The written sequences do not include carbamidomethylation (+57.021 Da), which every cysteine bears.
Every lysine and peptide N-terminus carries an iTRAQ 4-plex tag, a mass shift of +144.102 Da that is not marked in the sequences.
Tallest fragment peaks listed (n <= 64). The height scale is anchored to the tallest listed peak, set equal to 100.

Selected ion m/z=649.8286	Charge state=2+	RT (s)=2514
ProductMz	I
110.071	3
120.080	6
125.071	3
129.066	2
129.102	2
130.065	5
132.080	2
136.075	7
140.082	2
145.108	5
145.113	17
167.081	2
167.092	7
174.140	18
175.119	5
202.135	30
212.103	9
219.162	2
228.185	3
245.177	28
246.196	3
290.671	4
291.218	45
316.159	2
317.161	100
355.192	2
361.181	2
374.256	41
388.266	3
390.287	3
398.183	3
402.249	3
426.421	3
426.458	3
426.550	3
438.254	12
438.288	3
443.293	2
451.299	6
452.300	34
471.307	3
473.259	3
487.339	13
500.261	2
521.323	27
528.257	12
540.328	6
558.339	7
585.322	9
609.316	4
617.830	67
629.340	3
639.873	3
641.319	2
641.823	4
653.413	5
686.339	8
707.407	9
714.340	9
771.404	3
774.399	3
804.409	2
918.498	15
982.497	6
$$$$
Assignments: imm(F) at 120.080, a1 at 174.140, b1 at 202.135, y1 at 291.218, b2 at 317.161, y2-CH4SO at 374.256, int. PNW at 398.183, y2 at 438.254, a4 at 500.261, y3-CH4SO at 521.323, b4 at 528.257, y3 at 585.322, p-CH4SO++ at 617.830, p-NH3++ at 641.319, a5 at 686.339, y4-CH4SO at 707.407, b5 at 714.340, y4 at 771.404, y6-CH4SO at 918.498, y6 at 982.497
Leading candidate: GDPNWFM(+15.99)K - very strong
PTMs: oxidation on M7 | Formula: C54[13C]6H87N13[15N]2O15S | Theoretical neutral mass: 1297.6369 Da | Share of listed intensity explained: 64% | Bonds covered: 6 of 7 | Protein: Transgelin (TAGLN, Q01995) | Location: 147-154 | Order not fixed by the main ion series: P3-N4

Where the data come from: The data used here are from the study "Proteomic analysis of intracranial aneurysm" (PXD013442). Sample organism: Homo sapiens. Digestion was done with trypsin. The measurements used LTQ Orbitrap as the mass spectrometer and HCD for fragmentation.